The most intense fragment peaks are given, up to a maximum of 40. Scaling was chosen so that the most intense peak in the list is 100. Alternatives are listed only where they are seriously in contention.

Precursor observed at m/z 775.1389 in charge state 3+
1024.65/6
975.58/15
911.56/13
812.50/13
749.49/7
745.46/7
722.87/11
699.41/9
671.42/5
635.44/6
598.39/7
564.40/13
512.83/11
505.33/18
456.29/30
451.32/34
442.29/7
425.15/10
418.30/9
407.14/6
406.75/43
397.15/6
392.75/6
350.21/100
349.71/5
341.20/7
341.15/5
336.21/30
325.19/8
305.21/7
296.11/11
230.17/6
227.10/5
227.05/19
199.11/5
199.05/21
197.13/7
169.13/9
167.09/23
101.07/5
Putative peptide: (tmtpro)-ISH(cam)LVLPVQPENALK(tmtpro) 90%
Calculated monoisotopic mass: 2322.3920 Da; Precursor error: +1.2 ppm; Share of listed intensity explained: 69%; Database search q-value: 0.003; Protein: Torsin-1A-interacting protein 1 (TOR1AIP1, Q5JTV8); Position in protein: 564-578; Precursor neutral mass: 2322.395 Da
Interpreted peaks: {"451.32": "y1+", "564.40": "y2+", "635.44": "y3+", "749.49": "y4+", "975.58": "y6+", "418.30": "b1+", "505.33": "b2+", "699.41": "b3+", "350.21": "b3++", "812.50": "b4+", "406.75": "b4++", "911.56": "b5+", "456.29": "b5++", "1024.65": "b6+", "512.83": "b6++", "341.20": "b3-H2O++", "671.42": "a3+", "169.13": "internal PV-CO", "197.13": "internal PV", "199.11": "internal PE-CO", "227.10": "internal PE", "325.19": "internal PVQ", "341.15": "internal PEN", "101.07": "Imm-Q", "305.21": "intact tag"}

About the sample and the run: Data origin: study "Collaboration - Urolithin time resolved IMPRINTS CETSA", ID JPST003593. The sample was sourced from Homo sapiens. Sample conditions: strain: HEK293; material: cells; fraction: 18. Digestion: trypsin. Fragmentation was carried out by HCD, with Q Exactive as the instrument.